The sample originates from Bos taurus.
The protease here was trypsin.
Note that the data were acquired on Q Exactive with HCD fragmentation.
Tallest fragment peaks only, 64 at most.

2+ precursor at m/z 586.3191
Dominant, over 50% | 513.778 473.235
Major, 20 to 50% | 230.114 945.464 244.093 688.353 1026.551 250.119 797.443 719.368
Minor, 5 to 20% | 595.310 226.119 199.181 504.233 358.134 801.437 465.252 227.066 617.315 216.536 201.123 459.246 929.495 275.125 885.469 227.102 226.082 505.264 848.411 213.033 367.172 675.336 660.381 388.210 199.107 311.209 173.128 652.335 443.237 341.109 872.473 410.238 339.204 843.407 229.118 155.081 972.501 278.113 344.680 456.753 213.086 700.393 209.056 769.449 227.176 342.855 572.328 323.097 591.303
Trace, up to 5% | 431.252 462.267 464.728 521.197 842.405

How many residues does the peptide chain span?
10 residues in total.

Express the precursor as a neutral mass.
1170.624 Da, obtained as 2 × (m/z − 1.00728).

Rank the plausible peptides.
LLPEQESLSR (prob. 99%)

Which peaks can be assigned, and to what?
y4 at 462.267, y6 at 719.368, y7 at 848.411, y8 at 945.464, y8(2+) at 473.235, b2 at 227.176, a2 at 199.181

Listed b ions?
b2.

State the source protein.
General transcription factor 3C polypeptide 2 (GTF3C2, F1MEI8), residues 69 to 78.